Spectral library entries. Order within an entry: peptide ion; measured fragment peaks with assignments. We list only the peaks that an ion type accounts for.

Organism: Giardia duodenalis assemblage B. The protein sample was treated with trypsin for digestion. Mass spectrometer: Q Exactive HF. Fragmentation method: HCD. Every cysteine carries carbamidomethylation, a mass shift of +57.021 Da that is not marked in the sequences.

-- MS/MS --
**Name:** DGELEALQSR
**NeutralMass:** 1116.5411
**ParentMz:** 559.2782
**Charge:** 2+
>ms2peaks
84.045 0.106 <imm E-H2O>
86.097 0.446 <imm L/I>
88.040 0.044 <a1>
102.055 0.517 <imm E>
145.061 0.165 <a2>
173.056 0.435 <b2>
175.120 0.180 <y1>
187.071 0.151 <int. GE>
215.139 0.138 <int. EL-CO>
225.122 0.057 <int. EL-H2O>
242.151 0.041 <int. LQ>
243.134 0.188 <int. EL>
262.152 0.176 <y2>
274.103 0.080 <a3>
284.087 0.170 <b3-H2O>
300.153 0.043 <int. GEL>
302.098 0.897 <b3>
390.208 0.263 <y3>
408.726 0.042 <y7 2+>
415.182 0.093 <b4>
485.284 0.459 <y4-H2O>
503.292 0.386 <y4>
574.330 0.966 <y5>
615.270 0.044 <b6>
703.374 1.000 <y6>
816.455 0.557 <y7>
How sure: almost certain, 99%

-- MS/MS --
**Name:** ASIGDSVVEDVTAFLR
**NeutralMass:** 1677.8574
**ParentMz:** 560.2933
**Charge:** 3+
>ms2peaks
120.081 0.139 <imm F>
131.081 0.059 <a2>
145.097 0.088 <int. TA-CO>
158.092 0.034 <y1-NH3>
159.077 0.066 <b2>
169.097 0.035 <int. SV-H2O>
171.114 0.029 <int. IG>
173.092 0.066 <int. TA>
173.129 0.076 <int. SI-CO>
175.119 0.221 <y1>
183.113 0.028 <int. SI-H2O>
187.108 0.141 <int. SV>
201.124 0.065 <int. SI>
227.067 0.069 <int. ED-H2O>
229.118 0.107 <int. VE>
233.165 0.042 <int. FL-CO>
242.076 0.031 <int. GDS-H2O>
245.077 0.085 <int. ED>
254.149 0.105 <b3-H2O>
260.087 0.033 <int. GDS>
261.160 0.031 <int. FL>
271.177 0.038 <y2-NH3>
286.139 0.053 <int. IGD>
288.203 0.071 <y2>
298.139 0.035 <int. DVT-H2O>
316.151 0.050 <int. DVT>
344.145 0.096 <int. VED>
359.155 0.056 <int. GDSV>
373.172 0.058 <int. SIGD>
418.243 0.031 <y3-NH3>
435.271 0.335 <y3>
444.202 0.036 <b5>
506.308 0.456 <y4>
531.241 0.036 <b6>
602.312 0.048 <a7>
607.356 1.000 <y5>
612.293 0.108 <b7-H2O>
630.308 0.092 <b7>
706.427 0.184 <y6>
711.364 0.028 <b8-H2O>
729.375 0.042 <b8>
821.451 0.324 <y7>
932.482 0.069 <y8-H2O>
950.496 0.279 <y8>
973.438 0.068 <b10>
1049.564 0.114 <y9>
How sure: almost certain, 99%

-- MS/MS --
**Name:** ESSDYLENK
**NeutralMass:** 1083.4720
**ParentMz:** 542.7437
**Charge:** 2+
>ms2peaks
84.045 0.164 <imm E-H2O>
84.081 0.360 <imm K-NH3>
86.097 0.621 <imm L/I>
102.055 0.245 <a1>
129.102 1.000 <y1-H2O>
130.086 0.153 <y1-NH3>
136.076 0.559 <imm Y>
147.113 0.383 <y1>
189.086 0.152 <a2>
199.071 0.240 <b2-H2O>
217.081 0.070 <b2>
244.129 0.116 <y2-NH3>
261.155 0.458 <y2>
372.187 0.300 <y3-H2O>
390.196 0.243 <y3>
401.129 0.339 <b4-H2O>
503.281 0.374 <y4>
666.345 0.235 <y5>
781.372 0.132 <y6>
868.401 0.133 <y7>
How sure: almost certain, 99%

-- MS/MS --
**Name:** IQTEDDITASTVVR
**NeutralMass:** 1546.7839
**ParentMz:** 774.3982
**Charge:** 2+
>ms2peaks
175.119 0.392 <y1>
225.123 0.274 <b2-NH3>
231.099 0.080 <int. TE>
242.150 0.684 <b2>
274.188 0.112 <y2>
343.199 0.115 <b3>
561.336 0.135 <y5>
632.374 0.250 <y6>
708.853 0.120 <y13-H2O 2+>
733.421 0.625 <y7>
846.500 0.221 <y8>
961.532 0.220 <y9>
1056.494 0.094 <b10-H2O>
1205.600 0.257 <y11>
1306.649 1.000 <y12>
How sure: almost certain, 99%